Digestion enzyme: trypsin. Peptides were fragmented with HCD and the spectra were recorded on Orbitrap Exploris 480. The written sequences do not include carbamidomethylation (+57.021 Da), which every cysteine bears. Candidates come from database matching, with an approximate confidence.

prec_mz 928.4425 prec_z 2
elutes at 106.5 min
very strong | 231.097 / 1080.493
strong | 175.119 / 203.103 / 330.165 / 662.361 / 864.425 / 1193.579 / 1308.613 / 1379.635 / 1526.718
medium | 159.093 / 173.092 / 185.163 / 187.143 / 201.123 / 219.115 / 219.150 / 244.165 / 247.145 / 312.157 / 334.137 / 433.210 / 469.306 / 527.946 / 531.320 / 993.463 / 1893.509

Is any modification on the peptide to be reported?
The answer is no.

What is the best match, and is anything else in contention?
TEVFADISESDMAATLR (99%)

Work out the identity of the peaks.
173.092 (internal-AT), 175.119 (y(1)), 201.123 (internal-IS), 203.103 (a(2)), 219.150 (internal-VF-CO), 231.097 (b(2)), 247.145 (internal-VF), 312.157 (b(3)-H2O), 330.165 (b(3)), 334.137 (internal-FAD), 433.210 (internal-VFAD), 531.320 (y(5)), 662.361 (y(6)), 864.425 (y(8)), 993.463 (y(9)), 1080.493 (y(10)), 1193.579 (y(11)), 1308.613 (y(12)), 1379.635 (y(13)), 1526.718 (y(14))

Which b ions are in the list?
b2 and b3.

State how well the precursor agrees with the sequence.
Theoretical m/z 928.4407; mass error +1.9 ppm.

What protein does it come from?
Transcriptional regulator, MarR family, involved in virulence (slyA, Q1LDX0), residues 118 to 134.

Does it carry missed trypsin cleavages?
It has none.